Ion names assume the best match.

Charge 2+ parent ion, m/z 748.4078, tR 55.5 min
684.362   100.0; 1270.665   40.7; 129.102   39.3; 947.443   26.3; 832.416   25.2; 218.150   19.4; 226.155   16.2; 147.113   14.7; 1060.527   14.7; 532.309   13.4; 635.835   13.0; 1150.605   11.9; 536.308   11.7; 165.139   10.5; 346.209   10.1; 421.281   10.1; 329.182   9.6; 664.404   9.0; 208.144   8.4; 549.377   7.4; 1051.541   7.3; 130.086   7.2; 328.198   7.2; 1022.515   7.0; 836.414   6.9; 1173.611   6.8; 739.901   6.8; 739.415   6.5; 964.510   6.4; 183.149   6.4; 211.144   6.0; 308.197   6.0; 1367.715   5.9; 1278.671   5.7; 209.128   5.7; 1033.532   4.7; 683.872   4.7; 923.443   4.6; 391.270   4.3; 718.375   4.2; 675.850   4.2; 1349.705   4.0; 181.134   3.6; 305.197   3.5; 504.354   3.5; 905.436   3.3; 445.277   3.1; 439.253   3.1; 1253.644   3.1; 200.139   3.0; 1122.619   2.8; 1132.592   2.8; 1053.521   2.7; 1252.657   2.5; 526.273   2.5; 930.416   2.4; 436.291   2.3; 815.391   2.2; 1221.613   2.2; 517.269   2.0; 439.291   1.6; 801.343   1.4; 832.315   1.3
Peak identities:
y(1) +K: 147.113
y(2) +A: 218.150
y(3) +Q: 346.209
y(4) +V: 445.277
y(5) +S: 532.309
y(7) +AD: 718.375
y(8) +N: 832.416
y(9) +N[Deamidated]: 947.443
y(10) +L: 1060.527
y(11) +L: 1173.611
y(12) +P: 1270.665
y(12)(2+): 635.835
y(13) +P: 1367.715
y(13)(2+): 684.362
b(2) +KP: 226.155
b(4) +PL: 436.291
b(5) +L: 549.377
b(6) +N[Deamidated]: 664.404
b(9) +NAD: 964.510
b(10) +S: 1051.541
b(10)(2+): 526.273
b(11) +V: 1150.605
b(12) +Q: 1278.671
b(13) +A: 1349.705
y(1)-18: 129.102
y(1)-17: 130.086
y(2)-18: 200.139
y(3)-18: 328.198
y(3)-17: 329.182
y(8)-17: 815.391
y(9)-17: 930.416
y(12)-18: 1252.657
y(12)-17: 1253.644
y(13)-17(2+): 675.850
b(2)-18: 208.144
b(2)-17: 209.128
b(3)-18: 305.197
b(10)-18: 1033.532
b(10)-18(2+): 517.269
b(11)-18: 1132.592
a(11): 1122.619
precursor-17(2+): 739.901
int. PL-28: 183.149
int. PL: 211.144
int. PPL: 308.197
int. PPLL: 421.281
int. PLLN[Deamidated]: 439.253
int. PPLLN[Deamidated]: 536.308
Leading candidate: KPPLLN[Deamidated]NADSVQAK (firm, 99%)
PTMs: deamidation on N6
Molecular formula: C65H110N18O22
Error: -2.1 ppm
Backbone bonds with an ion: 12 of 13
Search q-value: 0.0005
Taxon: Homo sapiens
Observed mass: 1494.801 Da
Residues whose order the peaks leave open: A8-D9

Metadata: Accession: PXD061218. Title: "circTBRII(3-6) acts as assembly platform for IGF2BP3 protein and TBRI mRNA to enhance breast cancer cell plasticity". Source organism: Homo sapiens. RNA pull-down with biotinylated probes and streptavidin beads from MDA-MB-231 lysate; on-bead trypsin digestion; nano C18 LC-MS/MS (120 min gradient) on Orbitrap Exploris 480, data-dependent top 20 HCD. The sample: strain: MDA-MB-231; material: cell lysate; extract: RNA pull-down with biotinylated antisense probe, on-bead tryptic digest. Digest: trypsin. Tandem mass spectra were obtained on Orbitrap Exploris 480 by means of HCD fragmentation.